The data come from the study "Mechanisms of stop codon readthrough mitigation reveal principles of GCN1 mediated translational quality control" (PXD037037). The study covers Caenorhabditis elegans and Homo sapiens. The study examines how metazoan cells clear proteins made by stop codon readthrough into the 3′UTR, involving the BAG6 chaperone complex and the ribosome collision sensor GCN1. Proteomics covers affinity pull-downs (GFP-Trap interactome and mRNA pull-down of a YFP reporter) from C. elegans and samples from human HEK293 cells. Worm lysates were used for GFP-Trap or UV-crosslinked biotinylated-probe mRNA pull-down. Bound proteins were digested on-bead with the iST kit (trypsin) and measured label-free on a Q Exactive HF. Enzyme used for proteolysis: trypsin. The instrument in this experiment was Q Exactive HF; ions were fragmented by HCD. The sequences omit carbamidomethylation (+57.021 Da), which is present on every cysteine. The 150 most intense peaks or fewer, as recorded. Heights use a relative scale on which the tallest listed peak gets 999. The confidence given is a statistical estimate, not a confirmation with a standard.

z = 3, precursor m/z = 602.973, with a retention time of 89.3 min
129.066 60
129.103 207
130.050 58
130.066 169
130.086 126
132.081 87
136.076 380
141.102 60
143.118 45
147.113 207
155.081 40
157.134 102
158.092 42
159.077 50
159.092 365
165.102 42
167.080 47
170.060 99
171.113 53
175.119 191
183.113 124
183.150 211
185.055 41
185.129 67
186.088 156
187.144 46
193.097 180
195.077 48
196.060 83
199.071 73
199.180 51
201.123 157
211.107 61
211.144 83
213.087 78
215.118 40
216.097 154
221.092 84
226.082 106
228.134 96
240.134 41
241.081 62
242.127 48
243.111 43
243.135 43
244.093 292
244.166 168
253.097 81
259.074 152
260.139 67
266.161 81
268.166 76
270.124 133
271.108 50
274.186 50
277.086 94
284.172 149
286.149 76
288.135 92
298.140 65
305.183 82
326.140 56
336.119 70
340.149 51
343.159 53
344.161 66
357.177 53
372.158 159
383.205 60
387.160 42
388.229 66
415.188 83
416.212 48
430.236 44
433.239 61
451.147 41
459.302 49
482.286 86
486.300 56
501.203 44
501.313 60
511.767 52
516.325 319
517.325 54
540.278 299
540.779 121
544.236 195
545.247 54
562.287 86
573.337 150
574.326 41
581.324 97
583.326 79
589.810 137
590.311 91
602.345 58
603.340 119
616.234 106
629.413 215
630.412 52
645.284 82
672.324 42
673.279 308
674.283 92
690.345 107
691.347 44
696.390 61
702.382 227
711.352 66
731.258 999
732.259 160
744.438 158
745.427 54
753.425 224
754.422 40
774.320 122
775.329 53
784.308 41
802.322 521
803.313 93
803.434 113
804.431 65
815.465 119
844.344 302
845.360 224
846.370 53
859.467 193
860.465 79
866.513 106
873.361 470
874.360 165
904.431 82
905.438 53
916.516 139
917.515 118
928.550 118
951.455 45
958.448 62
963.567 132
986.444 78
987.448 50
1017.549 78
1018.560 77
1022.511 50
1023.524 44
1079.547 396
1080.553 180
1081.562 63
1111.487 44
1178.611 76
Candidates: {"RDDNDDIPLGIAEVHK": "very strong, 99%"}
Molecular formula: C76H123N23O28; Theoretical neutral mass: 1805.8908 Da; Share of listed intensity explained: 18%; Bonds covered: 10 of 15; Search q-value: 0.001; Protein: Alpha-catenin-like protein hmp-1 (hmp-1, P90947); Organism: Caenorhabditis elegans; Measured neutral mass: 1805.897 Da
Fragment matches: y1-H2O+ 129.103 | y1-NH3+ 130.086 | y1+ 147.113 | y2-H2O+ 266.161 | y2+ 284.172 | b3+ 387.160 | y9++ 482.286 | b4+ 501.203 | y5+ 583.326 | b5+ 616.234 | b6+ 731.258 | b6+ isotope 732.259 | y7+ 753.425 | y7+ isotope 754.422 | b7+ 844.344 | y8+ 866.513 | y9+ 963.567
Looks chimeric with: REEEEEALNEVGYDDLGGVRK (4+, m/z 602.54): b2+ 286.149 | y4+ 459.302 | y5+ 516.325 | b4+ 544.236 | y6+ 629.413 | b5+ 673.279 | y7+ 744.438 | b6+ 802.322 | y8+ 859.467 | b7+ 873.361 | b8+ 986.444 | y10+ 1079.547 | y11+ 1178.611